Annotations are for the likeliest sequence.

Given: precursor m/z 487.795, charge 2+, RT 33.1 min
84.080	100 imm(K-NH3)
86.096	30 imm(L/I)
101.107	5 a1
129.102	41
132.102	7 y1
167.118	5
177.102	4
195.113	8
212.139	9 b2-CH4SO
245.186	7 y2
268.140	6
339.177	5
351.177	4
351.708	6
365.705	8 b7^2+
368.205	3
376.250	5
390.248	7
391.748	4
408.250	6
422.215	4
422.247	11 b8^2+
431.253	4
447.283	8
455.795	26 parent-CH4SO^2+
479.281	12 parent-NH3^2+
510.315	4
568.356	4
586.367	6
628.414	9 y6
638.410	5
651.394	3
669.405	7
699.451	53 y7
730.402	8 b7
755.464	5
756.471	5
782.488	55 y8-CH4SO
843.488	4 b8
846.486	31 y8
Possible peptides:
  KM(+15.99)AGRAVLL	confident, 99%
Chemical formula: C42H79N13O11S
Intensity explained: 70%
Backbone bonds with an ion: 5 of 8
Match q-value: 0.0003
Source protein: RuvB-like 1 (RUVBL1, Q9Y265)
Residues: 60-68
Residues whose order the peaks leave open: G4-V7

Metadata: The material is from Homo sapiens. The sample: run type: fraction series; strain: SK-N-MC expressing HLA-A*02:01; material: cells; health: Ewing sarcoma; treatment: interferon gamma; dose: 100 IU/mL; time: 24 h; extract: HLA class I peptides (bb7.2 immunoprecipitation); fraction: 9. Peptides analyzed as is, no protease digest. Tandem mass spectra were obtained on Orbitrap Fusion by means of HCD fragmentation.